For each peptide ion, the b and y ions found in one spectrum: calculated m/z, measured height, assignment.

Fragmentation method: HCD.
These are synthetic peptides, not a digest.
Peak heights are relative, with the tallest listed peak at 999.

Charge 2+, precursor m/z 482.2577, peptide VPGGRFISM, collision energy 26
150.058 23 y1
197.128 28 b2
237.090 34 y2
254.150 1 b3
350.174 1 y3
364.216 8 b7 2+
384.197 1 y7 2+
407.732 12 b8 2+
432.723 999 y8 2+
467.272 1 b5
614.341 2 b6
653.344 1 y5
710.365 8 y6
727.425 23 b7
767.387 131 y7
814.457 12 b8
864.440 94 y8

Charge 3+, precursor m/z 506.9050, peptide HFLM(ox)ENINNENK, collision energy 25
147.113 47 y1
261.156 126 y2
273.131 164 b4 2+
285.135 86 b2
309.646 32 y5 2+
337.652 138 b5 2+
366.188 60 y6 2+
390.198 56 y3
394.673 290 b6 2+
398.219 268 b3
451.215 176 b7 2+
504.241 297 y4
545.254 412 b4
565.258 33 b9 2+
618.284 999 y5
629.780 18 b10 2+
674.297 208 b5
731.368 287 y6
788.340 512 b6
845.411 79 y7
901.424 77 b7
974.454 35 y8
1015.467 17 b8

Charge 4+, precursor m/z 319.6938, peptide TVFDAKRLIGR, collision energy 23
175.119 13 y1
201.123 95 b2
232.140 20 y2
271.852 544 y7 3+
307.708 59 y5 2+
310.194 36 y8 3+
345.224 20 y3
359.217 999 y9 3+
371.756 106 y6 2+
392.240 248 y10 3+
407.275 304 y7 2+
458.309 12 y4
464.788 655 y8 2+
538.322 373 y9 2+

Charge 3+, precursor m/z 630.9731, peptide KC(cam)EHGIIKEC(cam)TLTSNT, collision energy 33
120.066 999 y1
234.108 291 y2
278.121 106 b4 2+
289.133 114 b2
306.632 158 b5 2+
321.140 61 y3
363.174 261 b6 2+
418.175 111 b3
419.716 85 b7 2+
422.188 45 y4
483.763 67 b8 2+
527.248 68 y9 2+
548.284 160 b9 2+
555.234 371 b4
612.256 260 b5
628.300 183 b10 2+
678.824 409 b11 2+
725.340 557 b6
735.366 464 b12 2+
785.889 262 b13 2+
829.405 227 b14 2+
838.424 618 b7
886.427 176 b15 2+
966.519 91 b8
1095.562 54 b9